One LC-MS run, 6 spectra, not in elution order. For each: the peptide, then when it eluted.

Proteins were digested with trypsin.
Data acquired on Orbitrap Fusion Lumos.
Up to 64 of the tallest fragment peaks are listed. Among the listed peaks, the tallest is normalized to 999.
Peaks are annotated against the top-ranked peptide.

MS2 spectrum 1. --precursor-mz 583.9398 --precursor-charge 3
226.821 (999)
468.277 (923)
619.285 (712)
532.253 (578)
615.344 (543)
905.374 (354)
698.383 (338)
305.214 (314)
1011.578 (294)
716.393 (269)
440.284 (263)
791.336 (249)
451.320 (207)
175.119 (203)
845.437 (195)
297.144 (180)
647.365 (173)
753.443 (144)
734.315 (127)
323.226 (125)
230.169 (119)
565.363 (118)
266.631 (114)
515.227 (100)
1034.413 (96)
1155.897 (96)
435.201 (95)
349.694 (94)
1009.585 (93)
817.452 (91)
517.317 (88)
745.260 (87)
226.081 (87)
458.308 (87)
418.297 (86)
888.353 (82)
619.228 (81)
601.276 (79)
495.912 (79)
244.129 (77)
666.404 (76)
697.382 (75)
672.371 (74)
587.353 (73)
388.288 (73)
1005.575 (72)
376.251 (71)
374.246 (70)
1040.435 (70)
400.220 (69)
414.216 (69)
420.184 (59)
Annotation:
b1: 468.277
y5: 619.285
y4: 532.253
b2: 615.344
y8: 905.374
b3-H2O: 698.383
intact tag: 305.214
b3: 716.393
a1: 440.284
y7: 791.336
y1: 175.119
b4: 845.437
y6: 734.315
y4++: 266.631
y4-NH3: 515.227
y9: 1034.413
y3: 435.201
y8-NH3: 888.353
y5-H2O: 601.276
a2: 587.353
Candidates, best first:
1) [+304.2071]-YFTENGDSPMER [99%]
Elution time: 56.2 minutes

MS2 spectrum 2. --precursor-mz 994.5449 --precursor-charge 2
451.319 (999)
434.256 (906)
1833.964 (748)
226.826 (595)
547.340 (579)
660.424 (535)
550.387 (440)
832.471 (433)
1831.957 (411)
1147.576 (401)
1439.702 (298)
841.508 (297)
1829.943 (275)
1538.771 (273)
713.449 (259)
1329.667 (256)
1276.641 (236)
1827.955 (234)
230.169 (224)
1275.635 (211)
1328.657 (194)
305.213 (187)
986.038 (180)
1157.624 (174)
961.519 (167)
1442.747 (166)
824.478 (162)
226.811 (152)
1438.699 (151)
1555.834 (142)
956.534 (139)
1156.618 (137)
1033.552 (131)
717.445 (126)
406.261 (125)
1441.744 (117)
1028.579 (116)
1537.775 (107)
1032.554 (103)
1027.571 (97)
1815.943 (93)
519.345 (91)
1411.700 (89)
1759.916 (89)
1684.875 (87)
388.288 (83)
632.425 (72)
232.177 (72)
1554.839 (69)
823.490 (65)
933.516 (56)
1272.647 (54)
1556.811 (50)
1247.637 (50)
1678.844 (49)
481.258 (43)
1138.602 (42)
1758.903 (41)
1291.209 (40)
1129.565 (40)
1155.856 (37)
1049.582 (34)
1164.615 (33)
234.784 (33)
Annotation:
y1: 451.319
b1: 434.256
b2: 547.340
b3: 660.424
y2: 550.387
b5: 832.471
b8: 1147.576
y4: 841.508
y3: 713.449
y9 13C: 1329.667
b9 13C: 1276.641
b9: 1275.635
y9: 1328.657
intact tag: 305.213
precursor-NH3++: 986.038
y7 13C: 1157.624
b6: 961.519
y10 13C: 1442.747
y4-NH3: 824.478
b10: 1438.699
y5: 956.534
y7: 1156.618
b7 13C: 1033.552
b4: 717.445
a1: 406.261
y10: 1441.744
y6 13C: 1028.579
b11: 1537.775
b7: 1032.554
y6: 1027.571
a2: 519.345
a3: 632.425
y11: 1554.839
a6: 933.516
a9: 1247.637
y7-H2O: 1138.602
b8-H2O: 1129.565
Candidates, best first:
1) [+304.2071]-EILGDEADQYVK[+304.2071] [99%]
Elution time: 67.7 minutes

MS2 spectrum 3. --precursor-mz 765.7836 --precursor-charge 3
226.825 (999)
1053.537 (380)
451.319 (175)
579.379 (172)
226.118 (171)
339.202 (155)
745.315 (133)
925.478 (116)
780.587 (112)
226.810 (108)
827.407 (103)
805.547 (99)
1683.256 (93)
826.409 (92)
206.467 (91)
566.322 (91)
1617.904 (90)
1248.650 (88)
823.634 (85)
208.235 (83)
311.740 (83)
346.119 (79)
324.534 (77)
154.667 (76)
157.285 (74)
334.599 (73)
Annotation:
b6: 1053.537
y1: 451.319
y2: 579.379
internal-PQL: 339.202
b5: 925.478
y4: 805.547
b4: 826.409
b2: 566.322
Candidates, best first:
1) [+304.2071]-FNMEVQPQLVLLQK[+304.2071] [99%]
Elution time: 87.5 minutes

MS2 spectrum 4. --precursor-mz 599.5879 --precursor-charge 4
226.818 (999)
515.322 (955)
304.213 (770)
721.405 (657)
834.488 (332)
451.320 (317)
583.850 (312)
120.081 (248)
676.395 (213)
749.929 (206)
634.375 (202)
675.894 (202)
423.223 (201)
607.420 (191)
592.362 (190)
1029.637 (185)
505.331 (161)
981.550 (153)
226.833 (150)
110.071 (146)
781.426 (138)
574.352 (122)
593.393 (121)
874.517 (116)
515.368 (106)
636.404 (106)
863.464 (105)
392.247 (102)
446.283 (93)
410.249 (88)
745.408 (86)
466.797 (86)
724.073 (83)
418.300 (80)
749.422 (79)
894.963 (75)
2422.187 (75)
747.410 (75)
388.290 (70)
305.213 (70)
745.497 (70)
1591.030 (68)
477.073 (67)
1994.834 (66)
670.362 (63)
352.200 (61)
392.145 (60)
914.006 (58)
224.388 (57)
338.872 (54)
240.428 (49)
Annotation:
y6++: 515.322
y2++: 304.213
b4: 721.405
b5: 834.488
y7++: 583.850
imm. F: 120.081
y8++: 634.375
internal-PPLD: 423.223
y2: 607.420
b3: 592.362
y6: 1029.637
b2: 505.331
b6: 981.550
imm. H: 110.071
y10++: 781.426
b3-H2O: 574.352
b1: 392.247
y5++: 466.797
y10-CH4SO++: 749.422
b13++: 894.963
intact tag: 305.213
Candidates, best first:
1) [+304.2071]-SLSELFM[+15.9949]THPPLDK[+304.2071]R [99%]
Elution time: 75.5 minutes

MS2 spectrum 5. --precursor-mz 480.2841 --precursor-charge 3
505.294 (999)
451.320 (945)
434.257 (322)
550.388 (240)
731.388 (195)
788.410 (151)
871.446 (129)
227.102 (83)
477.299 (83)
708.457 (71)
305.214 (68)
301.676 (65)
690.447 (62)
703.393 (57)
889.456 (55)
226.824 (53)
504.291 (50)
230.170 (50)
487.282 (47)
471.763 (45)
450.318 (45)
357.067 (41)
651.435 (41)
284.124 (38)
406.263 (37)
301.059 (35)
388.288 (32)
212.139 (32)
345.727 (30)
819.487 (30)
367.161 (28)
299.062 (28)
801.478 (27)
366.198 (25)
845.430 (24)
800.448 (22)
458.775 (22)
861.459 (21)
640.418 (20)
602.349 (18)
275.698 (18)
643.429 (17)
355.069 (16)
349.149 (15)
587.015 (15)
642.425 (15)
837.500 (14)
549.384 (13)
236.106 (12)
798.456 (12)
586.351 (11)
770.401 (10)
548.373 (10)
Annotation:
b2: 505.294
y1: 451.320
b1: 434.257
y2: 550.388
b4: 731.388
b5: 788.410
b6-H2O: 871.446
internal-PE: 227.102
a2: 477.299
y4: 708.457
intact tag: 305.214
y4-H2O: 690.447
a4: 703.393
b6: 889.456
b2-H2O: 487.282
y3: 651.435
internal-PEG: 284.124
a1: 406.263
y4-H2O++: 345.727
y5-H2O: 819.487
y6-H2O++: 458.775
a6: 861.459
b3: 602.349
y2++: 275.698
y5: 837.500
b5-H2O: 770.401
Candidates, best first:
1) [+304.2071]-EAPEGTVK[+304.2071] [99%]
Elution time: 42.0 minutes

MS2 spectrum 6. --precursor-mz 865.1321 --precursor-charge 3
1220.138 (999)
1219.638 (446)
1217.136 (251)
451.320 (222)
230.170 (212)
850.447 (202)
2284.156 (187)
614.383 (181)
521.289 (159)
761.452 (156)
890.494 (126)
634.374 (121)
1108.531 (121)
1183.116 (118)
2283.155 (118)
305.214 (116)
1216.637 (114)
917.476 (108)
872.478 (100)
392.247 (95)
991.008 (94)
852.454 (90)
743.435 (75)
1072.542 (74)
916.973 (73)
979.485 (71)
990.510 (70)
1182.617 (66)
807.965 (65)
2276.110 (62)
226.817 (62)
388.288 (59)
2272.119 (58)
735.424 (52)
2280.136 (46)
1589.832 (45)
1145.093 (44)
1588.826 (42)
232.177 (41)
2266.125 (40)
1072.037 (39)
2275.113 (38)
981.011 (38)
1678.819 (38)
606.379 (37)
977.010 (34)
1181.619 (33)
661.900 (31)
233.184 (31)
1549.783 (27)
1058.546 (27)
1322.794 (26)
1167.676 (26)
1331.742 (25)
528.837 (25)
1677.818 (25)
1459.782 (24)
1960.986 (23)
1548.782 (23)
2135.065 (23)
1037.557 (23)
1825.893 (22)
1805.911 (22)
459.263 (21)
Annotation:
y1: 451.320
b5: 850.447
y2: 614.383
b2: 521.289
y3: 761.452
y4: 890.494
b3: 634.374
b7: 1108.531
intact tag: 305.214
b10++ 13C: 917.476
y8++: 872.478
b1: 392.247
b11++ 13C: 991.008
b9++: 852.454
y6++: 743.435
b12++ 13C: 1072.542
b10++: 916.973
b6: 979.485
b11++: 990.510
b4: 735.424
b12++: 1072.037
a3: 606.379
y5++: 661.900
y5: 1322.794
Candidates, best first:
1) [+304.2071]-SEITDEEYK[+304.2071]EFYK[+304.2071] [99%]
Elution time: 66.6 minutes